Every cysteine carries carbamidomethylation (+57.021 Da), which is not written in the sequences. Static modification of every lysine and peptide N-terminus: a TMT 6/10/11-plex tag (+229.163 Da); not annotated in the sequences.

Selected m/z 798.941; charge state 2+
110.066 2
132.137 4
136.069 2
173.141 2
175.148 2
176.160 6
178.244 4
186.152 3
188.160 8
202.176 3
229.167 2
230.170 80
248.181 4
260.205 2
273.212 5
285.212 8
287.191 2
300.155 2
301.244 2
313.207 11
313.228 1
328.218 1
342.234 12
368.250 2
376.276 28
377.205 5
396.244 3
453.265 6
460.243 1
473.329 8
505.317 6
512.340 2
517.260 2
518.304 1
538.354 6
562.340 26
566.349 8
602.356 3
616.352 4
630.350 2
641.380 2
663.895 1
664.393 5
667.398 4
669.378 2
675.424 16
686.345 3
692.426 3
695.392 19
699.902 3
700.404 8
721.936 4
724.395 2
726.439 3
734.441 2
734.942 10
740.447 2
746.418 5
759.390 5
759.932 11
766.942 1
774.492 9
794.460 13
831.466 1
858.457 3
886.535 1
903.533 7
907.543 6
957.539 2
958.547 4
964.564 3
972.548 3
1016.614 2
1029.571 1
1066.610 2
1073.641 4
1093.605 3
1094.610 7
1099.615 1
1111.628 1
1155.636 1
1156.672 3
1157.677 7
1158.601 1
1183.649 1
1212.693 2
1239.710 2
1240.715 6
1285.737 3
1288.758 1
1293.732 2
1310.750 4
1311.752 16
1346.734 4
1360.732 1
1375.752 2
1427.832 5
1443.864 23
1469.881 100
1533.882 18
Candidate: M(+15.99)M(+15.99)GLEVLGEK
Confidence: high
Next best: -
Chemical formula: C63[13C]8H123N13[15N]2O21S2; Calculated monoisotopic mass: 1595.8668 Da; Organism: Homo sapiens; Order not shown by the fragments: none
Peak annotations: 230.17 is tag ion; 376.28 is y1; 377.21 is b1; 460.24 is b2-CH4SO; 505.32 is y2; 517.26 is b3-CH4SO; 562.34 is y3; 630.35 is b4-CH4SO; 675.42 is y4; 759.39 is b5-CH4SO; 766.94 is p-CH4SO(2+); 774.49 is y5; 858.46 is b6-CH4SO; 903.53 is y6; 1016.61 is y7; 1073.64 is y8; 1156.67 is y9-CH4SO

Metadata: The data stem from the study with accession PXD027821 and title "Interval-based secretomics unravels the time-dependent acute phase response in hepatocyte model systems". The sample comes from Homo sapiens. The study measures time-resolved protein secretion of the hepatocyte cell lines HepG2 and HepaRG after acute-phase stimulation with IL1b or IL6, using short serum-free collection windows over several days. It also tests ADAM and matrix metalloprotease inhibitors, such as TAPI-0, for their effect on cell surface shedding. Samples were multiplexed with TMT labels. Sample conditions: material: secretome (cell culture supernatant). The proteins had been digested by trypsin. The instrument was Q Exactive.